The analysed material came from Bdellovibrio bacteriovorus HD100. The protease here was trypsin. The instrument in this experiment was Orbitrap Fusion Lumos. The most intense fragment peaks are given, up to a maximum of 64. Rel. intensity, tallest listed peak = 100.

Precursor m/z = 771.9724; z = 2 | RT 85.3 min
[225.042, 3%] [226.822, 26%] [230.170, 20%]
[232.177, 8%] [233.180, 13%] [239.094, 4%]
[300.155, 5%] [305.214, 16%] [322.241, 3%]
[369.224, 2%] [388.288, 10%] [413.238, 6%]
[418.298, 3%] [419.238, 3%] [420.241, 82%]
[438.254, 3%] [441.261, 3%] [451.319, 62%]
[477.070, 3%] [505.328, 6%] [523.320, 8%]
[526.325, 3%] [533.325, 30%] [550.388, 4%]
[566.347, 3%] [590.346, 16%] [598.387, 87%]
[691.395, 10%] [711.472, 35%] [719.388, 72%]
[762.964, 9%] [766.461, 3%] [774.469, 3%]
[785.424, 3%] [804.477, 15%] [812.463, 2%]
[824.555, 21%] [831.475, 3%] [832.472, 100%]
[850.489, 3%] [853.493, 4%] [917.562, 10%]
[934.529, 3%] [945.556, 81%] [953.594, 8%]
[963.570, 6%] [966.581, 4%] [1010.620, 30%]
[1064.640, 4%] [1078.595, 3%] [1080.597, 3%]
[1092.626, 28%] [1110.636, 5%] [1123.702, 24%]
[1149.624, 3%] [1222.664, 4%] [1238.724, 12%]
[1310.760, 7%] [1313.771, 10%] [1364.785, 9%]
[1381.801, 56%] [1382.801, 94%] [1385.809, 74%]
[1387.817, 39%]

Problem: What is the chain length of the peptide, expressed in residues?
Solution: Residue count: 8.

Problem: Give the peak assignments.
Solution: 451.319 [y1], 598.387 [y2], 711.472 [y3], 824.555 [y4], 953.594 [y5], 1010.620 [y6], 1123.702 [y7], 420.241 [b1], 533.325 [b2], 590.346 [b3], 719.388 [b4], 832.472 [b5], 945.556 [b6], 1092.626 [b7], 505.328 [a2], 691.395 [a4], 804.477 [a5], 917.562 [a6], 762.964 [prec-18(2+)], 300.155 [IGE internal], 413.238 [IGEL internal], 305.214 [tag ion]

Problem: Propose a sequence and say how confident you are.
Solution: (tmtpro)-DIGELIFK(tmtpro) (prob. 0.95)